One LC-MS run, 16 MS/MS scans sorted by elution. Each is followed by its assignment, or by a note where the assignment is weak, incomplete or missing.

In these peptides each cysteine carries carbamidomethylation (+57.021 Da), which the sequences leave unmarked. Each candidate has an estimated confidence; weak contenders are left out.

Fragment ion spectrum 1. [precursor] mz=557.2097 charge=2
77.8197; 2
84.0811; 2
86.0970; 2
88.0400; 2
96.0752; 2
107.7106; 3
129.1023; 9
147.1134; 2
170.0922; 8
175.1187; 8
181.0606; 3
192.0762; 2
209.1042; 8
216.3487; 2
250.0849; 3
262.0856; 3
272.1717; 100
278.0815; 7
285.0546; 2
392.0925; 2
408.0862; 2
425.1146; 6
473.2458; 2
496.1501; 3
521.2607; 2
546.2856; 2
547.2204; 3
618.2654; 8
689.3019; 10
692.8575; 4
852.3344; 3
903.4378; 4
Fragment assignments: -
Candidates: not identified

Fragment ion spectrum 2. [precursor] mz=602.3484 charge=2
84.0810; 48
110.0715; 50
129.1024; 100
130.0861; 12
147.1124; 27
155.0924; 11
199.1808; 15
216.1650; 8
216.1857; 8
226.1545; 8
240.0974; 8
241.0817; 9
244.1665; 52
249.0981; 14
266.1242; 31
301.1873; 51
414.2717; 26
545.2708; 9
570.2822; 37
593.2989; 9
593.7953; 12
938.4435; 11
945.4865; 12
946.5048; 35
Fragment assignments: -
Candidates: no reliable match

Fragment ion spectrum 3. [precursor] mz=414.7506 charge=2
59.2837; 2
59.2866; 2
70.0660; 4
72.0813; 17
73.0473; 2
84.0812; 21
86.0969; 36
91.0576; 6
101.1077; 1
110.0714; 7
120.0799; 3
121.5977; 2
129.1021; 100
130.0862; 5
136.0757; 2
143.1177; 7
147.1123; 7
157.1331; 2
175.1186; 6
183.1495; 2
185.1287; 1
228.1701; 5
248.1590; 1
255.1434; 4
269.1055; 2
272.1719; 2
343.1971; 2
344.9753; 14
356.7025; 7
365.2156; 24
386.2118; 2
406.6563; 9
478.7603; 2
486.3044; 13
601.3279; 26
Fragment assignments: 70.0660 immonium P, 72.0813 immonium V, 84.0812 immonium K-17, 86.0969 immonium L/I, 101.1077 immonium K, 175.1186 y1, 228.1701 b2, 255.1434 y2-17, 272.1719 y2, 343.1971 b3, 356.7025 y6-17^2+, 365.2156 y6^2+, 486.3044 y4, 601.3279 y5
Candidates:
1) VKDTLPR (75%)
2) other (25%)

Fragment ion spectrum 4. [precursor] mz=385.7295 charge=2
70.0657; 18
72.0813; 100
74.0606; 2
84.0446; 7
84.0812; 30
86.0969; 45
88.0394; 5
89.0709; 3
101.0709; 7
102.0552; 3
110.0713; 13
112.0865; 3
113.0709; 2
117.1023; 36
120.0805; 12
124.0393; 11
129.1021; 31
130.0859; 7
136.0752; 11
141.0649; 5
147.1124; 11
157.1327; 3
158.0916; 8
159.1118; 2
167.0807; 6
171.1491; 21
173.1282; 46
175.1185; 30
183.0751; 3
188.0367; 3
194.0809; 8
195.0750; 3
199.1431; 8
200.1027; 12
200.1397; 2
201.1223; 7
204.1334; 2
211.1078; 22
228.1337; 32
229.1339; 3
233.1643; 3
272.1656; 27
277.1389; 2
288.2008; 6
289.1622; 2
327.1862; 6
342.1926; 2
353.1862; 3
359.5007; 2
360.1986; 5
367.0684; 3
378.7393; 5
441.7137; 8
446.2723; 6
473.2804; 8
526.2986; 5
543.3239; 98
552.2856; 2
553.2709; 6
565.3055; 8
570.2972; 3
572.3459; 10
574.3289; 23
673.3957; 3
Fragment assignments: 70.0657 immonium P, 72.0813 immonium V, 74.0606 immonium T, 84.0446 immonium Q-17, 86.0969 immonium L/I, 101.0709 immonium Q, 112.0865 immonium R-17, 158.0916 y1-17, 175.1185 y1, 200.1397 a2, 211.1078 b2-17, 228.1337 b2, 272.1656 y5^2+, 288.2008 y2, 327.1862 y6-18^2+, 446.2723 y4, 526.2986 y5-17, 543.3239 y5
Candidates:
1) VQPGTIR (25%)
2) other (75%)
Likely interfering peptide: AQVLAGGR/2 at m/z 386.23, with 200.1027 b2, 289.1622 y3, 360.1986 y4, 473.2804 y5, 572.3459 y6

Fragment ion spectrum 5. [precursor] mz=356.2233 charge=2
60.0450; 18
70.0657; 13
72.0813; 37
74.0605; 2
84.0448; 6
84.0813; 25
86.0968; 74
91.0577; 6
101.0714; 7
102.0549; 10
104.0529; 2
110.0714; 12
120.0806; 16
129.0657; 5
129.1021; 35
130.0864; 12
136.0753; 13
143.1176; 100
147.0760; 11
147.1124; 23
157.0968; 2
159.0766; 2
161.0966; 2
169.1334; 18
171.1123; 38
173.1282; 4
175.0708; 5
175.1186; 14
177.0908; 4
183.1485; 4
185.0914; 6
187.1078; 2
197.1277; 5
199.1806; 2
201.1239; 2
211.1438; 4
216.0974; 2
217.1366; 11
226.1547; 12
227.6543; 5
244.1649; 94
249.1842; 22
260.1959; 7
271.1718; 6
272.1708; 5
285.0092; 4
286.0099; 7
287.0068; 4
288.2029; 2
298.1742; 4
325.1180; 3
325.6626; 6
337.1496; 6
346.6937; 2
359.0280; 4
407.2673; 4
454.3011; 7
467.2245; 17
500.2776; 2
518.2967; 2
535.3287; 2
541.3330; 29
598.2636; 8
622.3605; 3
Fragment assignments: 60.0450 immonium S, 70.0657 immonium P, 72.0813 immonium V, 84.0813 immonium K-17, 86.0968 immonium L/I, 129.1021 y1-18, 130.0864 y1-17, 143.1176 a2, 147.1124 y1, 157.0968 internal-SP-28, 171.1123 b2, 183.1485 internal-PI-28, 185.0914 internal-SP, 187.1078 internal-VS, 211.1438 internal-PI, 226.1547 y2-18, 227.6543 y4^2+, 244.1649 y2, 271.1718 y5^2+, 298.1742 internal-SPI, 454.3011 y4, 541.3330 y5
Candidates:
1) AVSPIPK (35%)
2) other (65%)

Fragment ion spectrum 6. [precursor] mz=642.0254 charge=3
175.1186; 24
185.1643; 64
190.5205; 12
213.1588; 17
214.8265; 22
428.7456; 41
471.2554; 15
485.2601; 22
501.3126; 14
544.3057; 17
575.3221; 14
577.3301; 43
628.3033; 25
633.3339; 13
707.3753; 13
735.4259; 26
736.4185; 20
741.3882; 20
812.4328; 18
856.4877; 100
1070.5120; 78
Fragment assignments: 428.7456 y8^2+, 485.2601 b8^2+, 544.3057 y5, 707.3753 b6, 856.4877 y8
Candidates:
1) LKEQAHVYVPSKPNVSK (90%)

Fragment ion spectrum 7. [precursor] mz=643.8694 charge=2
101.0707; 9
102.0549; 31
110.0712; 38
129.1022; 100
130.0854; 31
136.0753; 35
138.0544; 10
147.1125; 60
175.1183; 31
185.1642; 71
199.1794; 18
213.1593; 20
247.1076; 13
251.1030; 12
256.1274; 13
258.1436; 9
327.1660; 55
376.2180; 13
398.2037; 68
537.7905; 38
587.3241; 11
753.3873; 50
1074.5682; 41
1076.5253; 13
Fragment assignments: -
Candidates: no confident match

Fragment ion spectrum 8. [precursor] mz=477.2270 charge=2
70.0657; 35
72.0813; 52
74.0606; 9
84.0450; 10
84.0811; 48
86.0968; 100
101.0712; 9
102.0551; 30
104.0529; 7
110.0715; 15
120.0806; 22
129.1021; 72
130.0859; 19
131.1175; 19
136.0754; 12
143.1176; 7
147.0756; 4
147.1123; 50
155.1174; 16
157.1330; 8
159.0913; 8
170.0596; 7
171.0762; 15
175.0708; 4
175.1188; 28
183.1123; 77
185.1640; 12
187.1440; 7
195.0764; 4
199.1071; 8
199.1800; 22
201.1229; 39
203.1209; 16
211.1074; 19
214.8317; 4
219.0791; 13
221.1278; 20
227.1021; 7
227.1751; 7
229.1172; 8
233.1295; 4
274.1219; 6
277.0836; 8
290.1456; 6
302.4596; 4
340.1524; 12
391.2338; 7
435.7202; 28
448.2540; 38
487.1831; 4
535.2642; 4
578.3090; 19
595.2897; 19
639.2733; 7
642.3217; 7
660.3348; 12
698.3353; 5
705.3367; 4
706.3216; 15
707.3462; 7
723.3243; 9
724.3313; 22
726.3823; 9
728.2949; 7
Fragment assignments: -
Candidates: none found

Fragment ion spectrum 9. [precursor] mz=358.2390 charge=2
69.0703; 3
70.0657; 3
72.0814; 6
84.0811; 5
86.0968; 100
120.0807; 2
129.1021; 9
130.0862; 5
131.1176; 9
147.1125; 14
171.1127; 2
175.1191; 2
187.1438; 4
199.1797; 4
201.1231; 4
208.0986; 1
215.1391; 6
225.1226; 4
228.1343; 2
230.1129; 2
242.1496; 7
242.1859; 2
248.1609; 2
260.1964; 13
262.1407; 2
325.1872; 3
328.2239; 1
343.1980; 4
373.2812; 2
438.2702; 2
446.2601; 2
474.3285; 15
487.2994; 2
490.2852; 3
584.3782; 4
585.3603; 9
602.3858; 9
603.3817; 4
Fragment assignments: 84.0811 immonium K-17, 86.0968 immonium L/I, 129.1021 y1-18, 130.0862 y1-17, 147.1125 y1, 171.1127 internal-GI, 187.1438 a2, 215.1391 b2, 242.1496 internal-LAG, 242.1859 y2-18, 260.1964 y2, 325.1872 b4-18, 343.1980 b4, 373.2812 y3, 438.2702 b5-18
Candidates:
1) TLAGILK (40%)
2) AAISLIK (10%)
3) TALGLLK (5%)
4) other (45%)
Another sequence also explains some of the peaks.

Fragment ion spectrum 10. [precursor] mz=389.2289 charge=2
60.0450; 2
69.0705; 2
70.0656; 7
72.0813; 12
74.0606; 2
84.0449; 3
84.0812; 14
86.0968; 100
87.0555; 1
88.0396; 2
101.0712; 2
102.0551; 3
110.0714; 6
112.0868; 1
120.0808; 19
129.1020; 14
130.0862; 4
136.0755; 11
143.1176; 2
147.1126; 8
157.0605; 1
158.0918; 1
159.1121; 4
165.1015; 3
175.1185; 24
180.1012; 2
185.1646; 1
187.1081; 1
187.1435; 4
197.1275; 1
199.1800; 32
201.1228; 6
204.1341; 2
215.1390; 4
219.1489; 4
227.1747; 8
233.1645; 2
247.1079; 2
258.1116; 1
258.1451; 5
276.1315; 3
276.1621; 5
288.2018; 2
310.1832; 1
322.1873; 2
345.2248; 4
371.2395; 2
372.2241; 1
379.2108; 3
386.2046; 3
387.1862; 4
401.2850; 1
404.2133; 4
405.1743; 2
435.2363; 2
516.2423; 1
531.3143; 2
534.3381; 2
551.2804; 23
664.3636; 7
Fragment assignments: 60.0450 immonium S, 70.0656 immonium P, 84.0812 immonium K-17, 86.0968 immonium L/I, 129.1020 y1-18, 130.0862 y1-17, 136.0755 immonium Y, 147.1126 y1, 187.1081 y2-17, 199.1800 a2, 201.1228 internal-LS, 204.1341 y2, 227.1747 b2, 405.1743 internal-SPYG, 551.2804 y5, 664.3636 y6
Candidates:
1) ILSPYGK (25%)
2) other (75%)

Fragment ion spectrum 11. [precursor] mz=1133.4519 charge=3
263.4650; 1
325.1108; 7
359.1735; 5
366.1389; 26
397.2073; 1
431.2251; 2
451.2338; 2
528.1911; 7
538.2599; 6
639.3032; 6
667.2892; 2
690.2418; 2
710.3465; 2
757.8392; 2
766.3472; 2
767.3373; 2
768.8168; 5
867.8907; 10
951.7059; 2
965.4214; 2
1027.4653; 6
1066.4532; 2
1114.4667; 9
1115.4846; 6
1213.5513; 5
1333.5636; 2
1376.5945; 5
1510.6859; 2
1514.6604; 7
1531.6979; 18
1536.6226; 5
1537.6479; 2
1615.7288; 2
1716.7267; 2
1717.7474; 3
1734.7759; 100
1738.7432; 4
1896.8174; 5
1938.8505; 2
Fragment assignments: -
Candidates: no confident match

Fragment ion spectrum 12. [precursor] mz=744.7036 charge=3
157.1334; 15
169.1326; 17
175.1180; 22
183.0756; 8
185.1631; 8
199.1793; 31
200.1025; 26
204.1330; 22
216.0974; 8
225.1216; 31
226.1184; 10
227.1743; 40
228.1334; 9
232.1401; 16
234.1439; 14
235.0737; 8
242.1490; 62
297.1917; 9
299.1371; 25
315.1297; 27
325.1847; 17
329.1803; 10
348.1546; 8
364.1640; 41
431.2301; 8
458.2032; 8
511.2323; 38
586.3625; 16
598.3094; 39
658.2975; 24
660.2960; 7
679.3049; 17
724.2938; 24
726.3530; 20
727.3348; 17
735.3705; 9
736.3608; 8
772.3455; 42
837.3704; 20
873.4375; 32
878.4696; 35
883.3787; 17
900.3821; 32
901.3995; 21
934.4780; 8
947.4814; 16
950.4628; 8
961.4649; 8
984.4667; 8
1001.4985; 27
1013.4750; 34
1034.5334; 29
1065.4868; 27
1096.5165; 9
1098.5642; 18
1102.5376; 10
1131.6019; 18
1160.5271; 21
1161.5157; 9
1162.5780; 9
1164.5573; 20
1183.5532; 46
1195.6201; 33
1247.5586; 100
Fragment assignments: 183.0756 b2-17, 200.1025 b2, 315.1297 b3, 325.1847 y5^2+, 598.3094 y11^2+, 984.4667 y9-17, 1001.4985 y9, 1098.5642 y10, 1195.6201 y11
Candidates:
1) AQDVEAFYLPPHGSALIM(ox)EK (75%)
2) other (25%)
Likely interfering peptide: IQSM(ox)LQNFFCGK/2 at m/z 744.85, with 204.1330 y2, 242.1490 b2, 329.1803 b3, 364.1640 y3, 511.2323 y4, 658.2975 y5, 772.3455 y6, 1160.5271 y9, 1247.5586 y10

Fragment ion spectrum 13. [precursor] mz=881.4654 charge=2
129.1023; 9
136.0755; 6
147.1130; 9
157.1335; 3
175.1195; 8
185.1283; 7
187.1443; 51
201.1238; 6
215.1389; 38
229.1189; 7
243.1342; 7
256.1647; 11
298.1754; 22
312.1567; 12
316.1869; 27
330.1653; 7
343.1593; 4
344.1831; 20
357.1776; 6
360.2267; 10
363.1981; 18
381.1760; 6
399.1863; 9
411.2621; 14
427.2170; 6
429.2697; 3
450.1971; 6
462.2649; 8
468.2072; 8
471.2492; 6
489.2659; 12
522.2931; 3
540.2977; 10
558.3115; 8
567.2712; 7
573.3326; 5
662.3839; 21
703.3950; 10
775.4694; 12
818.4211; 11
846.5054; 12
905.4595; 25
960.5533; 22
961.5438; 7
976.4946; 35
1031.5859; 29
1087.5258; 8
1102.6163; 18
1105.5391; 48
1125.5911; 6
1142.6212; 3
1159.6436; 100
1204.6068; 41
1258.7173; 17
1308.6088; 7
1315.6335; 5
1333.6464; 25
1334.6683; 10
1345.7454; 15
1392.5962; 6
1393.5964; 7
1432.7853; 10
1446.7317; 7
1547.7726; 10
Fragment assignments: 175.1195 y1, 312.1567 b3-18, 330.1653 b3, 363.1981 y3, 399.1863 b4-18, 462.2649 y4, 662.3839 y6, 775.4694 y7, 846.5054 y8, 960.5533 y9, 1031.5859 y10, 1102.6163 y11, 1142.6212 y12-17, 1159.6436 y12, 1258.7173 y13, 1345.7454 y14, 1432.7853 y15
Candidates:
1) ESLSSVGAANAISLVSTR (90%)
Likely interfering peptide: TITLEVEASDTIENVK/2 at m/z 881.46, with 147.1130 y1, 215.1389 b2, 316.1869 b3, 360.2267 y3, 429.2697 b4, 489.2659 y4, 558.3115 b5, 703.3950 y6, 818.4211 y7, 905.4595 y8, 976.4946 y9, 1105.5391 y10, 1204.6068 y11, 1333.6464 y12, 1446.7317 y13, 1547.7726 y14

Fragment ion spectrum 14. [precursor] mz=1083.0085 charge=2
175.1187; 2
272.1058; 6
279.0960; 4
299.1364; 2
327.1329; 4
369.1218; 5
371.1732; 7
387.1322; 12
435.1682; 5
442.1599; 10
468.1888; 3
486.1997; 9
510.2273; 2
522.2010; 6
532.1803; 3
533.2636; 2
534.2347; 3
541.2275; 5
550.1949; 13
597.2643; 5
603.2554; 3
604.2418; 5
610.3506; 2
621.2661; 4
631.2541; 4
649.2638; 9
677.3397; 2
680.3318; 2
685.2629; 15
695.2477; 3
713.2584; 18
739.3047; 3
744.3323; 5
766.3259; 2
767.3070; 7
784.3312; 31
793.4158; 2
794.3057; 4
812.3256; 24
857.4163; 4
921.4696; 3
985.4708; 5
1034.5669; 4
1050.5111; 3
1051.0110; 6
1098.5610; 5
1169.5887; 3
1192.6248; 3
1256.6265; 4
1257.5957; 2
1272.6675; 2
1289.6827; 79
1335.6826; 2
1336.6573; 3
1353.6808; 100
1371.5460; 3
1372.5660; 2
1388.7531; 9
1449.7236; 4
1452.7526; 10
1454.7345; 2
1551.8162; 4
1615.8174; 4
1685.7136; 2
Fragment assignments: -
Candidates: no reliable match

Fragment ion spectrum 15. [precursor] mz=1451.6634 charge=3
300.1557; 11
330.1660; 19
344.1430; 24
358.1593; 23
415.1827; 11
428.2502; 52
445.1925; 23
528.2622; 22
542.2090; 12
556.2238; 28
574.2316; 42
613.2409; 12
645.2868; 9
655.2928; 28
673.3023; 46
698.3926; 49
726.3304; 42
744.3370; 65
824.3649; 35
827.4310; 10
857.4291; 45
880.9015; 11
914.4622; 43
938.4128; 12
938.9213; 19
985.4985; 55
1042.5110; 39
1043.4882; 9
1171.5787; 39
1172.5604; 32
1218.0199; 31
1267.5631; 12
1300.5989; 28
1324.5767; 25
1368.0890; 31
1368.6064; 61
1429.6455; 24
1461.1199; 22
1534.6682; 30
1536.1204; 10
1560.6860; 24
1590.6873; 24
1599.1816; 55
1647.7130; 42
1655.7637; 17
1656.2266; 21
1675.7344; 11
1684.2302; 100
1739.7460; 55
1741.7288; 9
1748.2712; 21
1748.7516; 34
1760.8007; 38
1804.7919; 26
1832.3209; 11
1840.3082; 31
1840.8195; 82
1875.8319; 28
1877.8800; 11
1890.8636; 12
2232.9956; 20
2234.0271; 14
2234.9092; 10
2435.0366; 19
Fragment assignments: -
Candidates: none found

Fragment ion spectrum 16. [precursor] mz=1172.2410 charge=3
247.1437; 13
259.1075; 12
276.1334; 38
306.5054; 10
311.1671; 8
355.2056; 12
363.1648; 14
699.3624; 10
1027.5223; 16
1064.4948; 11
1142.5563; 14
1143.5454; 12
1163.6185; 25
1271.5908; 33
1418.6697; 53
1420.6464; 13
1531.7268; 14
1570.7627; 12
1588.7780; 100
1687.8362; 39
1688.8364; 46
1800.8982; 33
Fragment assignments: -
Candidates: unassigned

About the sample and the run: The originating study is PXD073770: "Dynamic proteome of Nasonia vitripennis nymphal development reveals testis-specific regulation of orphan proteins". Sampled organism(s): Nasonia vitripennis. The proteins were cleaved with trypsin. Analysis was carried out on Q Exactive HF.